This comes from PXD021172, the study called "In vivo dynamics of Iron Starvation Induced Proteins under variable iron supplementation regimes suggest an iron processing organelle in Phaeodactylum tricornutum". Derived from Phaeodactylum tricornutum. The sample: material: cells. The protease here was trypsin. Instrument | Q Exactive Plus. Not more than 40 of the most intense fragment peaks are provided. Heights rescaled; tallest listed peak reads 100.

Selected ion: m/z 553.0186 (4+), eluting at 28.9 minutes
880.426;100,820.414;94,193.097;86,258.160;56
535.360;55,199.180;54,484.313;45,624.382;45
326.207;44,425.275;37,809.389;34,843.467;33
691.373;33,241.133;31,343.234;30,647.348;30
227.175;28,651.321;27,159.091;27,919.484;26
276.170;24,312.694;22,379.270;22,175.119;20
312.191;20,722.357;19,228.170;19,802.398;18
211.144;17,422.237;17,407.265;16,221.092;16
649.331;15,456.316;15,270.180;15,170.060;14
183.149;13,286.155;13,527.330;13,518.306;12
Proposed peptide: GYADAKPDAEFSNPVESQKR (0.90)
Intensity explained: 17% | Bond coverage: 5 of 19 | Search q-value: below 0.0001 | Protein's organism: Phaeodactylum tricornutum | Neutral mass: 2208.045 Da | Order taken from the database: G1-Y2, A3-N13, P14-V15, S17-K19
Peak identities: 175.119 y1, 193.097 a2, 221.092 b2, 422.237 y7 2+, 518.306 y4, 647.348 y5, 843.467 y7